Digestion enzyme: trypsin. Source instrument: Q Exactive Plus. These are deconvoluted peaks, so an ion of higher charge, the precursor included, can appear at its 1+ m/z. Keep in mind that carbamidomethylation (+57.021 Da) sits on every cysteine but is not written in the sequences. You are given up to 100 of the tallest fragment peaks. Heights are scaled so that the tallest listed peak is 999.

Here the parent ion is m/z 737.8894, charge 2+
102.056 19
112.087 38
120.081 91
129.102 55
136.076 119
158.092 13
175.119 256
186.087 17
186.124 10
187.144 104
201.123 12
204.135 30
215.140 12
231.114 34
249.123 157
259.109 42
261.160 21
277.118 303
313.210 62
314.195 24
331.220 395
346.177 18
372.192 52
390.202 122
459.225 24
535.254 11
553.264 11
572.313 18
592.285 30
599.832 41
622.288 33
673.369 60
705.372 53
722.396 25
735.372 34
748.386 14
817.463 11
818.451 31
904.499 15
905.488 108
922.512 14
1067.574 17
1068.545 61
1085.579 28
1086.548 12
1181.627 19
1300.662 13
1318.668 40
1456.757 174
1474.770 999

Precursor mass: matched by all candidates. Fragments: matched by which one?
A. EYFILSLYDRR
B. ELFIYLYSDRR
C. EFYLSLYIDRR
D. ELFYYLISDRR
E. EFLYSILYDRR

Option E, EFLYSILYDRR. The b and y ions that match come to 7 for A, 6 for B, 9 for C, 8 for D and 11 for E.

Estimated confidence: 0.99
Matched peaks:
a1	102.056
Imm-R-NH3	112.087
Imm-F	120.081
Imm-Y	136.076
y1-NH3	158.092
y1	175.119
internal SI	201.123
a2	249.123
b2-H2O	259.109
internal FL	261.160
b2	277.118
y2-H2O	313.210
y2-NH3	314.195
y2	331.220
b3-H2O	372.192
b3	390.202
b4-H2O	535.254
b4	553.264
y4-NH3	592.285
y9^2+	599.832
b5-H2O	622.288
y10^2+	673.369
y5-NH3	705.372
y5	722.396
b6-H2O	735.372
y6-H2O	817.463
y6-NH3	818.451
y7-H2O	904.499
y7-NH3	905.488
y7	922.512
y8-H2O	1067.574
y8-NH3	1068.545
y8	1085.579
y9-NH3	1181.627
b10	1300.662
prec	1474.770